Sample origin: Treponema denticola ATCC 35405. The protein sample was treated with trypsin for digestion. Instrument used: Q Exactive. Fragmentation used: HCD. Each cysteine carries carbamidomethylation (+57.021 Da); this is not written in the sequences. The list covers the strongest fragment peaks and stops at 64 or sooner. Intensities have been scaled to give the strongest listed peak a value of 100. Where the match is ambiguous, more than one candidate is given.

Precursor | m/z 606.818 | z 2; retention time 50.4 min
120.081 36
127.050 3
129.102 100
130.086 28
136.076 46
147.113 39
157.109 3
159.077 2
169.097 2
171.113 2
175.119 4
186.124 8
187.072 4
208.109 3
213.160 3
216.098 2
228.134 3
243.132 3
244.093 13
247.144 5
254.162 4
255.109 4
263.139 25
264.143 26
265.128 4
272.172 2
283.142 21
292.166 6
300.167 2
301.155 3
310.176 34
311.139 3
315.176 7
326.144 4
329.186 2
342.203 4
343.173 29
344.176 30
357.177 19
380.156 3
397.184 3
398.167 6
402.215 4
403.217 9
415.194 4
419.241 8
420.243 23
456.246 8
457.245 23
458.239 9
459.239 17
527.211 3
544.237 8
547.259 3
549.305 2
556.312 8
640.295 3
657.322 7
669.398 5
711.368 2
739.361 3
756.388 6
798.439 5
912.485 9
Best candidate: DGKNELVFYK (almost certain)
Calculated mass: 1211.6186 Da
Residues whose order the peaks leave open: G2-K3
Marked peaks:
y1-H2O	129.102
immonium Y	136.076
y1	147.113
immonium F	120.081
y2	310.176
y1-NH3	130.086
y3	457.245
b3-H2O	283.142
internal NEL	357.177
internal NE	244.093
y7	912.485
internal GK	186.124
internal NELV	456.246
y4	556.312
b5	544.237
b6	657.322
b7	756.388
y2-H2O	292.166
b4-NH3	398.167
y5	669.398
internal VF	247.144
y6	798.439
b4	415.194
internal ELV	342.203
b7-NH3	739.361
b4-H2O	397.184
internal EL	243.132
b6-NH3	640.295
b5-NH3	527.211
internal FY	311.139
internal LV	213.160
internal NE-CO	216.098
internal GKN	300.167
y9²⁺	549.305